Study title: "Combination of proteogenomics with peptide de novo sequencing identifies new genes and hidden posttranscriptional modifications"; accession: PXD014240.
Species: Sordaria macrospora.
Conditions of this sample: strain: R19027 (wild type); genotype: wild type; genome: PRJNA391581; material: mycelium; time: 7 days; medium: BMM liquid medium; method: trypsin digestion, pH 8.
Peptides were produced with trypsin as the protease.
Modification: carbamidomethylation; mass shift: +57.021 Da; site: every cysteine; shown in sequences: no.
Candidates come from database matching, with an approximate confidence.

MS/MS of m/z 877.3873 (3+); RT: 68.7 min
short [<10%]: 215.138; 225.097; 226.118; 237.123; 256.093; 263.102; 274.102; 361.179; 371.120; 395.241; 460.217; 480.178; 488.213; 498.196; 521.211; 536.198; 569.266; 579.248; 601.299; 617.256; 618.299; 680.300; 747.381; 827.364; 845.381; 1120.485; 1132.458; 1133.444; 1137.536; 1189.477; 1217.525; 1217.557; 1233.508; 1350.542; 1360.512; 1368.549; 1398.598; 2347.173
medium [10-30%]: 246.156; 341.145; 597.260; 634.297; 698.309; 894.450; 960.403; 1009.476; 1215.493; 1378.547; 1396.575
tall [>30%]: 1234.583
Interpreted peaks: y2 +AR at 246.156, y3 +D at 361.179, y4 +C at 521.211, y5 +L at 634.297, y6 +I at 747.381, y7 +F at 894.450, y8 +D at 1009.476, y9 +Q at 1137.536, y9²⁺ at 569.266, y10 +P at 1234.583, b2 +HS at 225.097, b5 +ASD at 498.196, b6 +V at 597.260, b7 +T at 698.309, b8 +F at 845.381, b9 +D at 960.403, b11 +GD at 1132.458, b12 +T at 1233.508, b12²⁺ at 617.256, b13 +Y at 1396.575, y10-NH3 at 1217.557, b5-H2O at 480.178, b6-H2O at 579.248, b7-H2O at 680.300, b8-H2O at 827.364, b12-H2O at 1215.493, b13-H2O at 1378.547, internal PQ at 226.118, internal ASD-H2O at 256.093, internal FD at 263.102, internal ASD at 274.102, internal PQD at 341.145, internal PQDF at 488.213, internal PQDFI at 601.299
Best match: HSASDVTFDGDTYPQDFILCDAR
How sure: 99%
Other candidates: nothing close
Calculated mass: 2629.1391 Da | Precursor mass error: +0.4 ppm | Intensity explained: 90% | Protein match: FAD-binding domain-containing protein (SMACR_02762, A0A8S8ZFP4)